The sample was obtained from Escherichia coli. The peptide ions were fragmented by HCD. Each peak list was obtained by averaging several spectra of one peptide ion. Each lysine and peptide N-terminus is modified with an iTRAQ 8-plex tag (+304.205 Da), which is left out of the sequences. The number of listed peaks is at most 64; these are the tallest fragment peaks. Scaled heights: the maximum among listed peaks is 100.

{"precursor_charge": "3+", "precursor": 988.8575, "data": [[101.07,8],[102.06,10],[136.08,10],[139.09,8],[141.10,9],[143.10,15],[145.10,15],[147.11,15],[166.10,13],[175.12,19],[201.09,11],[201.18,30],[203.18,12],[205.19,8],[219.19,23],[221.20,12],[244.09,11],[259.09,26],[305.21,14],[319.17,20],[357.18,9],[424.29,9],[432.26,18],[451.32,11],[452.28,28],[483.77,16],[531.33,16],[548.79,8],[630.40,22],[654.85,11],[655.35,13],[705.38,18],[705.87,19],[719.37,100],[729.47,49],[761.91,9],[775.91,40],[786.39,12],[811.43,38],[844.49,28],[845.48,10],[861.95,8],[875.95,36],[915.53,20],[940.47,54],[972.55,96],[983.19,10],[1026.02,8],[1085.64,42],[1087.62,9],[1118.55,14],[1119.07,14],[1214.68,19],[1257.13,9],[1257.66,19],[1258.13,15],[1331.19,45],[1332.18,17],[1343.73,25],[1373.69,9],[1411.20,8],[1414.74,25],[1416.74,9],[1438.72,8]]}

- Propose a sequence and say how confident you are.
  FGSVRDEVNELAEELGADVVVIGSR
P(correct): 99%

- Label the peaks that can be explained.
  b10++ 719.37
y10+ 972.55
b14++ 940.47
y7+ 729.47
y11+ 1085.64
b11++ 775.91
b12++ 811.43
b13++ 875.95
b1+ 452.28
y8+ 844.49
internal EE 259.09
y13+ 1343.73
y14+ 1414.74
y6+ 630.40
y3+ 319.17
y9+ 915.53
y1+ 175.12
y12+ 1214.68
y4+ 432.26
y5+ 531.33
b6++ 483.77
b21-H2O++ 1258.13
intact tag 305.21
b18++ isotope 1119.07
b18++ 1118.55
b9++ isotope 655.35
internal NE 244.09
internal AE 201.09
b9++ 654.85
prec-NH3+++ 983.19
imm. E 102.06
a1+ 424.29
internal NEL 357.18
y24++ 1257.13

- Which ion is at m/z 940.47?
  m/z 940.47 is labelled b14++, which refers to the first 14 residues (FGSVRDEVNELAEE), charge 2+.

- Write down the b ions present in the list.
  b1, b6, b9, b10, b11, b12, b13, b14 and b18.